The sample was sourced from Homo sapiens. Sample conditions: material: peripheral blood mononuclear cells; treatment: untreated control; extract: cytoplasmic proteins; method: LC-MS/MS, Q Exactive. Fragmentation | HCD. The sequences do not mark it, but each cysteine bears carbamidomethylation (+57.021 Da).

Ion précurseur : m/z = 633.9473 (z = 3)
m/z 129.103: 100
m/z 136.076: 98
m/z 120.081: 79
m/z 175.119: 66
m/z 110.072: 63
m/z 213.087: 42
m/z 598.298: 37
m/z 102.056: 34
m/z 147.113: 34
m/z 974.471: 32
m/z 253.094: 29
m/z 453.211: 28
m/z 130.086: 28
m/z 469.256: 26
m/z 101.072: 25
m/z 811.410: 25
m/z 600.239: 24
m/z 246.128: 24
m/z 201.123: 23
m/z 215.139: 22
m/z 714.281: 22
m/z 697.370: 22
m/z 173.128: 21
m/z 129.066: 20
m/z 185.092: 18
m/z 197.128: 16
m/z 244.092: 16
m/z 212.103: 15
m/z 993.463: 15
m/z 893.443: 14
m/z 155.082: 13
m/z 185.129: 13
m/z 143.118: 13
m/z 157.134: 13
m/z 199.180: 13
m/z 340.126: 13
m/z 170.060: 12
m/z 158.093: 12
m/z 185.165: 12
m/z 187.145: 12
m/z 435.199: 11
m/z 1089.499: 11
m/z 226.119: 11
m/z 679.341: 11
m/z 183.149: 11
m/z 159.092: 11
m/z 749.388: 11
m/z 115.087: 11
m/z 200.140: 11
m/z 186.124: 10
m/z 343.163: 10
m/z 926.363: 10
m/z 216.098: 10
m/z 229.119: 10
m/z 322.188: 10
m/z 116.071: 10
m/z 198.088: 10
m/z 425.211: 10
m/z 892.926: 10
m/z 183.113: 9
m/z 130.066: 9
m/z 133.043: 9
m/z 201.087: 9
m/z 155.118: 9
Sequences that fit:
- HDSIM[Oxidation]NPDYNVEFFR [secure]
Modified residues: oxidation on M5
Calculated mass: 1898.8257 Da
Precursor error: -3.0 ppm
Intensity explained: 58%
Species: Homo sapiens
Neutral mass: 1898.820 Da
Residues whose order the peaks leave open: H1-D2
Labelled peaks: imm E 102.056 | imm H 110.072 | imm F 120.081 | imm Y 136.076 | y1-NH3 158.093 | int SI-CO 173.128 | y1 175.119 | int SI-H2O 183.113 | int PD-CO 185.092 | int SI 201.123 | int NP 212.103 | int PD 213.087 | int VE 229.119 | b2 253.094 | y2 322.188 | b3 340.126 | int NVE 343.163 | a4 425.211 | b4-H2O 435.199 | b4 453.211 | y3 469.256 | y4 598.298 | b5 600.239 | y5 697.370 | b6 714.281 | y6 811.410 | b8 926.363 | y7 974.471 | y8 1089.499